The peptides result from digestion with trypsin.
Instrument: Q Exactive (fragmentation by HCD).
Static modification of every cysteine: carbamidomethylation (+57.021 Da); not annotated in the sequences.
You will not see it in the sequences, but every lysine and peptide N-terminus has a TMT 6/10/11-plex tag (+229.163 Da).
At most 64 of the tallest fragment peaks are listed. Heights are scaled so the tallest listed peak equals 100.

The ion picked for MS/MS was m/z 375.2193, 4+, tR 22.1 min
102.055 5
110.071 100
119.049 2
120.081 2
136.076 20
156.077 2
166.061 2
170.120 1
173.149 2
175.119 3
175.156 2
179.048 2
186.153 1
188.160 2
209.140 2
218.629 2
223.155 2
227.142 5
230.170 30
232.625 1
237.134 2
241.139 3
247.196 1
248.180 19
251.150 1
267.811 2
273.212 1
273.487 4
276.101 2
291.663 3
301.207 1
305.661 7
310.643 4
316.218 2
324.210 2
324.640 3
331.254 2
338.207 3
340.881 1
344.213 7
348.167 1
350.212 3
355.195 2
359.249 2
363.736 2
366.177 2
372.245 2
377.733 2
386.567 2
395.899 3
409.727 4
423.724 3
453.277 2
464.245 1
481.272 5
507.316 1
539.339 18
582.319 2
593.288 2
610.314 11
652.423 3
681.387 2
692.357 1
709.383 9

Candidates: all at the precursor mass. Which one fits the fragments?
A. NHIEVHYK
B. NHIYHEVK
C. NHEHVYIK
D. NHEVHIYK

The answer is D.

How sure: confident
Peaks accounted for:
102.055: imm E
110.071: imm H
136.076: imm Y
209.140: internal VH-28
223.155: internal HI-28
230.170: tag ion
232.625: b2-17^2+
237.134: internal VH
241.139: b2^2+
251.150: internal HI
305.661: b3^2+
316.218: a1
344.213: b1
348.167: internal HEV-18
355.195: b4^2+
359.249: y1-17
366.177: internal HEV
423.724: b5^2+
453.277: a2
464.245: b2-17
481.272: b2
539.339: y2
582.319: a3
593.288: b3-17
610.314: b3
652.423: y3
681.387: a4
692.357: b4-17
709.383: b4